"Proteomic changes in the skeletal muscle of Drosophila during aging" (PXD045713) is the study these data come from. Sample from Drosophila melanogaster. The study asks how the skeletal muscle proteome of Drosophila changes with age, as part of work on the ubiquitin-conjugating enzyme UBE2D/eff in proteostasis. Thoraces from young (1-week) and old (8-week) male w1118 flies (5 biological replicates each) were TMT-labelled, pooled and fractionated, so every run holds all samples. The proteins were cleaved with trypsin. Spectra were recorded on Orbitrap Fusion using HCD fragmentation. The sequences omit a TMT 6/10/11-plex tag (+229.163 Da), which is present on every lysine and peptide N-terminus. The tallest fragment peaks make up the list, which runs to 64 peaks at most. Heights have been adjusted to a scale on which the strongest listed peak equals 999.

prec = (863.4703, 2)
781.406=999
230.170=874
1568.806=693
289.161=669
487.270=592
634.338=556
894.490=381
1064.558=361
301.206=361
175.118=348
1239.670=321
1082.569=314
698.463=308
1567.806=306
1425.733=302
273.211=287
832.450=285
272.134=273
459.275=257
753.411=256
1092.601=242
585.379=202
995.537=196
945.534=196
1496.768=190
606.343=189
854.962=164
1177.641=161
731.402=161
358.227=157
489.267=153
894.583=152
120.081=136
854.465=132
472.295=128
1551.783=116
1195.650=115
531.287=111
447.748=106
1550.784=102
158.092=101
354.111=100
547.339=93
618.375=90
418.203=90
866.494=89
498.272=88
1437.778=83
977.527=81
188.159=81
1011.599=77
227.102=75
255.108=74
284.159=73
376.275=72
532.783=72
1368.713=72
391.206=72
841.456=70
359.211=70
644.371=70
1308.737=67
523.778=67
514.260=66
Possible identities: {"AGEFFITSILENR": "99%"}
Modified residues: only the fixed ones | Mass error: -2.3 ppm | Explained intensity: 74% | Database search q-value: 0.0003 | Source protein: Lipoyl synthase, mitochondrial (Las, Q7JQW6) | Protein positions: 352-364 | Taxon: Drosophila melanogaster | Measured neutral mass: 1724.926 Da | Residues the ladder does not order: none
Annotation: immonium F = 120.08, y1-NH3 = 158.09, y1 = 175.12, whole tag = 230.17, y2-NH3 = 272.13, a1 = 273.21, y2 = 289.16, b1 = 301.21, b2 = 358.23, y3 = 418.20, a3 = 459.28, b3 = 487.27, y4-NH3 = 514.26, y4 = 531.29, a4 = 606.34, b4 = 634.34, y5 = 644.37, y6 = 731.40, a5 = 753.41, b5 = 781.41, y7 = 832.45, precursor-H2O^2 = 854.47, precursor-NH3^2 = 854.96, a6 = 866.49, b6 = 894.49, y8 = 945.53, b7-H2O = 977.53, b7 = 995.54, b8-H2O = 1064.56, b8 = 1082.57, y9 = 1092.60, b9-H2O = 1177.64, b9 = 1195.65, y10 = 1239.67, b10 = 1308.74, y11 = 1368.71, y12 = 1425.73, b11 = 1437.78